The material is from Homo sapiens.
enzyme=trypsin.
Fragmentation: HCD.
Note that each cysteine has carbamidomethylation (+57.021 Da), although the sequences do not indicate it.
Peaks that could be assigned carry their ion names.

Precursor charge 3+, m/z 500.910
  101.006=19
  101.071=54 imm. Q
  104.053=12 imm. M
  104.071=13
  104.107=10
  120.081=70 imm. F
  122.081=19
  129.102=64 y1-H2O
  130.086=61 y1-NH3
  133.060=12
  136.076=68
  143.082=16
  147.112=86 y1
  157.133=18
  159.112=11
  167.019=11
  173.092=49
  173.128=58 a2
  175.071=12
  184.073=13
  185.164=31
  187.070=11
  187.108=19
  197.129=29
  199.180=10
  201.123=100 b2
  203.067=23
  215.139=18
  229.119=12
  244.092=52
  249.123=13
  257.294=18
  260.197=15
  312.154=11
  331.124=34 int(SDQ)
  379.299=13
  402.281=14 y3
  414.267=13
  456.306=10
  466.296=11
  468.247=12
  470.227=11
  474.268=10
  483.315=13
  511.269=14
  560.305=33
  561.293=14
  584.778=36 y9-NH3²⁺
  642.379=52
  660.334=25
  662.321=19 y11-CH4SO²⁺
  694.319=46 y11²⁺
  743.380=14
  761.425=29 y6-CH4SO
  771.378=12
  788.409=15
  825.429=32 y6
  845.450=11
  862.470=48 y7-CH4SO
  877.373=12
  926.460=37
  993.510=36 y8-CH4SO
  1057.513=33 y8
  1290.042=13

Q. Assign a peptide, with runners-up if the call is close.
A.
1. LSDQMTFM(ox)ERVK: 0.99

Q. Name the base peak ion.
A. The peak at m/z 201.123 is b2: the first 2 residues (LS), charge 1+.

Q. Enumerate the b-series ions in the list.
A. b2.

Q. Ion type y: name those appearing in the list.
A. y1, y3, y6, y8 and y11.